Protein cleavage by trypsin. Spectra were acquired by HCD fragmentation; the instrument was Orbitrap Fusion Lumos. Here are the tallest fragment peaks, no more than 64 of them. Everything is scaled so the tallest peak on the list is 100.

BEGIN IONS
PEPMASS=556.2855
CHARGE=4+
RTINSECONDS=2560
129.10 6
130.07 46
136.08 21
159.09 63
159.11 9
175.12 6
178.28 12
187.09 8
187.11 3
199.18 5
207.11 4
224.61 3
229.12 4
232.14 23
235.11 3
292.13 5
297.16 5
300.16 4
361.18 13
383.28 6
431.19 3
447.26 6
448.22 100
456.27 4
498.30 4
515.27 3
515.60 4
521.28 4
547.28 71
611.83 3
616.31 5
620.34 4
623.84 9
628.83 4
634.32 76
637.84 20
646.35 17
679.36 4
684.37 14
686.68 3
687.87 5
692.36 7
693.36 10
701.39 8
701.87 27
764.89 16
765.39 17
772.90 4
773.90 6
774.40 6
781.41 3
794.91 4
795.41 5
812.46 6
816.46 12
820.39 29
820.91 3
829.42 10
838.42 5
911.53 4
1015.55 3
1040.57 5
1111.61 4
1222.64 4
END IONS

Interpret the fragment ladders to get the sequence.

The precursor appears at m/z 556.2855 with charge 4+; its neutral mass is 2221.113 Da.

Start at 19.018 (water plus a proton) and follow the y series from the C-terminus:
y1 175.12: +156.10 = R
y2 232.14: +57.02 = G
y3 361.18: +129.04 = E
y4 448.22: +87.04 = S
y5 547.28: +99.06 = V
y6 634.32: +87.04 = S
y7 820.39: +186.07 = W
Last y ion to whole peptide (MH+): 1401.73 = residues left unassigned

Reading from the N-terminal end, the b series starts at a proton (1.007):
b? 383.28: +382.27 = residues left unassigned
b? 498.30: +115.02 = D
b? 684.37: +186.07 = perhaps W, or A + D, or E + G (order unknown)
b? 812.46: +128.09 = K
b? 911.53: +99.07 = V
b? 1040.57: +129.04 = E
b? 1111.61: +71.04 = A

The complement of y 820.39 lies 291.13 from b 1111.61: perhaps Q + Y (order unknown)

Together the steps give <gap 382.27>D<gap 186.07>KVEA<gap 291.13>WSVSEGR, with each open stretch written as its mass.

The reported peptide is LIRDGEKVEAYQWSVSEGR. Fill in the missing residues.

LIR weighs 382.269, for the gap of 382.27.
GE weighs 186.064, for the gap of 186.07.
YQ weighs 291.122, for the gap of 291.13.
The whole peptide comes to 2221.113 Da, against 2221.113 measured.

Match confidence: very strong, 99%
Annotated peaks: 175.12 -> y1 | 232.14 -> y2 | 361.18 -> y3 | 448.22 -> y4 | 224.61 -> y4++ | 547.28 -> y5 | 634.32 -> y6 | 820.39 -> y7 | 383.28 -> b3 | 498.30 -> b4 | 684.37 -> b6 | 812.46 -> b7 | 911.53 -> b8 | 456.27 -> b8++ | 1040.57 -> b9 | 1111.61 -> b10 | 637.84 -> b11++ | 701.87 -> b12++ | 794.91 -> b13++ | 838.42 -> b14++ | 431.19 -> y4-NH3 | 616.31 -> y6-H2O | 447.26 -> b8-H2O++ | 628.83 -> b11-H2O++ | 693.36 -> b12-NH3++ | 829.42 -> b14-H2O++ | 199.18 -> a2 | 159.11 -> int(SV-CO) | 187.11 -> int(SV) | 207.11 -> int(AY-CO) | 229.12 -> int(VE) | 235.11 -> int(AY) | 292.13 -> int(YQ) | 300.16 -> int(VEA) | 136.08 -> Imm-Y | 159.09 -> Imm-W | 795.41 -> b13++ isotope